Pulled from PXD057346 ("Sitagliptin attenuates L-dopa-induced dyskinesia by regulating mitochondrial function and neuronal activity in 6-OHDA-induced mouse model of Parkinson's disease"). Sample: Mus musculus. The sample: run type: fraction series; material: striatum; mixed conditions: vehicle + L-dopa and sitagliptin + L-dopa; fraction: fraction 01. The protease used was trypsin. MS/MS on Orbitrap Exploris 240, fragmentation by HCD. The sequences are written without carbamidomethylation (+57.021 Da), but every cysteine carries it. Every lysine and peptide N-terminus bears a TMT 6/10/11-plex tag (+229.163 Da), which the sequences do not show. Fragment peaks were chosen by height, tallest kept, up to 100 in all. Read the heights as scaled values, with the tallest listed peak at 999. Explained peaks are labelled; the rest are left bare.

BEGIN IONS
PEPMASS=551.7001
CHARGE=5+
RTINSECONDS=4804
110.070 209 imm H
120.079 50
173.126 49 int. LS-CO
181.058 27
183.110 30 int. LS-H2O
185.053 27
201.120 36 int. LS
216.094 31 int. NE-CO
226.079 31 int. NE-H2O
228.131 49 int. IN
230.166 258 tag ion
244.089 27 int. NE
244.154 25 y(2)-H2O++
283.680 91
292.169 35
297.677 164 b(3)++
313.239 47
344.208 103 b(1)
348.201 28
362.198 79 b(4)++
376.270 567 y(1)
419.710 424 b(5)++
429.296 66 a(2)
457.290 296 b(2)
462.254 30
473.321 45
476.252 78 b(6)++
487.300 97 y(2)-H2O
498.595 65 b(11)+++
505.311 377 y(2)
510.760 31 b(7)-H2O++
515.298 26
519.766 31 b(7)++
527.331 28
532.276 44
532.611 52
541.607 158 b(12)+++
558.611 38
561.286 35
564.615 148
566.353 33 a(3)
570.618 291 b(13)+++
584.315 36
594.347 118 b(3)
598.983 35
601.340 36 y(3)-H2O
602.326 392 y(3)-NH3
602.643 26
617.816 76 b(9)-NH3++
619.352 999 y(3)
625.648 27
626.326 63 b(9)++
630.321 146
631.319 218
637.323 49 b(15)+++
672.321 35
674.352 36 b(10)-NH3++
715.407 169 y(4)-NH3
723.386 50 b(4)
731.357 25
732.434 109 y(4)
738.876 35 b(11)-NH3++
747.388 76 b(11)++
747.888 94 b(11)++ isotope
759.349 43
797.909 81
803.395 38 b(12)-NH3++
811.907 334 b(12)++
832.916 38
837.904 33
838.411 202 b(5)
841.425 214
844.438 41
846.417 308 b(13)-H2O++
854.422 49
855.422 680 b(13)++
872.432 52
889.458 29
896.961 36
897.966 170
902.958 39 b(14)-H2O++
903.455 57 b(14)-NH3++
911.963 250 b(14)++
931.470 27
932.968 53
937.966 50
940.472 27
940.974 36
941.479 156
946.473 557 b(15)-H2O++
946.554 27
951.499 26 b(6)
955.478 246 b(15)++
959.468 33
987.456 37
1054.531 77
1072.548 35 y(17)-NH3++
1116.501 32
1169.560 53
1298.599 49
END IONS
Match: NLHEDLSGRLEESLSIINEK
P(correct): 0.99
Calculated mass: 2753.4965 Da
Error: -11.7 ppm
Explained intensity: 76%
Cleavages seen: 17 of 19
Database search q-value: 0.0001
Protein match: Protein phosphatase 1 regulatory subunit 21 (Ppp1r21, Q3TDD9)
Residues: 206-225